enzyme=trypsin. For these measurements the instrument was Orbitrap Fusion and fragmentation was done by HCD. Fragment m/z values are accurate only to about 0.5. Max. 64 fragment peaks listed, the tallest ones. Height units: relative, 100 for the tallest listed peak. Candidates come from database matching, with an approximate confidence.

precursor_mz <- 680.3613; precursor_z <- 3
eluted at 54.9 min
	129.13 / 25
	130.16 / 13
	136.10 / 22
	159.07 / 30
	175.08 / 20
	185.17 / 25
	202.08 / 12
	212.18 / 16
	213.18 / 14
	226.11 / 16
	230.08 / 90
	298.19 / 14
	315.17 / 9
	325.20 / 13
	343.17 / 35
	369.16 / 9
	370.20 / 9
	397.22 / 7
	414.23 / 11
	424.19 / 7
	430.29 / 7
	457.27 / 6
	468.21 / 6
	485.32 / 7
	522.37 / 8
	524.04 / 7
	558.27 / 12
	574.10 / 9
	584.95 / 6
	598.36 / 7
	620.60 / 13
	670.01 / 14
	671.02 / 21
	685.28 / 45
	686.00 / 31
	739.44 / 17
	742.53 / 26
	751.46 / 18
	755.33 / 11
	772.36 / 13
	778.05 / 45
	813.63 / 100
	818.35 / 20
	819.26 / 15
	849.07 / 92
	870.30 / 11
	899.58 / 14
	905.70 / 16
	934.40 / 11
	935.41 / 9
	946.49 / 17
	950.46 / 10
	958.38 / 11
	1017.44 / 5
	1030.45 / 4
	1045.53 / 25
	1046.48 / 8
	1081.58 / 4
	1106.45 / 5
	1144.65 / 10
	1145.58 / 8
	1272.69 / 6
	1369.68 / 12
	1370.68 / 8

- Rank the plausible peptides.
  {"DNLAAANPQVVKEMQGVVR": "99%"}

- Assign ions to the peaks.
  813.63 y15++, 849.07 y16++, 230.08 b2, 685.28 y12++, 778.05 y14++, 343.17 b3, 742.53 y13++, 1045.53 y9, 175.08 y1, 818.35 y7, 946.49 y8, 905.70 y17++, 325.20 b3-H2O, 558.27 y5, 1369.68 y12, 202.08 a2, 414.23 b4, 1144.65 y10, 315.17 a3, 1145.58 y10 iso1, 1370.68 y12 iso1, 1046.48 y9 iso1, 485.32 b5, 430.29 y4, 397.22 b4-NH3, 468.21 b5-NH3, 1272.69 y11